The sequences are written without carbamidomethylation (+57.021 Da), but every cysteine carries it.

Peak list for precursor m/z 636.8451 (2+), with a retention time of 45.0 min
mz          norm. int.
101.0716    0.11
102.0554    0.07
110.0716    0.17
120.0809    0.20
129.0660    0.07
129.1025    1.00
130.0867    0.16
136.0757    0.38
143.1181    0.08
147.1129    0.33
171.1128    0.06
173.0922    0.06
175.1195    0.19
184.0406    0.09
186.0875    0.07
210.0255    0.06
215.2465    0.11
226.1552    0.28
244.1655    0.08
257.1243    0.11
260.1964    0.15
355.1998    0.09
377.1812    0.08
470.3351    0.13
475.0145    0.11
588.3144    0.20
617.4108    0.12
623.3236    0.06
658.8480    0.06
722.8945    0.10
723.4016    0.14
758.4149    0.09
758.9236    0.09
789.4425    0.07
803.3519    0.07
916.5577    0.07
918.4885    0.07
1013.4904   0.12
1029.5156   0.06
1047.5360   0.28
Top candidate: PKEEGDFPLIK
Reliability: firm, 99%
Formula: C59H93N13O18; Cleavages seen: 8 of 10; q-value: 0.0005; Species: Ectocarpus siliculosus; Peptide ends: one end was not made by the enzyme; Order not fixed by the main ion series: G5-D6, P8-L9
Peak identities:
mz,ion
102.0554,E immonium
120.0809,F immonium
129.1025,y1-H2O
130.0867,y1-NH3
147.1129,y1
226.1552,b2
260.1964,y2
355.1998,b3
470.3351,y4
588.3144,y10++
617.4108,y5
789.4425,y7
803.3519,b7
918.4885,y8
1013.4904,b9
1029.5156,y9-H2O
1047.5360,y9

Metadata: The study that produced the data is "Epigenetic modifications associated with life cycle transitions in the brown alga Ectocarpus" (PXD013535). The sample was taken from Ectocarpus siliculosus. Proteolytic enzyme: trypsin. Measured on Q Exactive HF-X (HCD).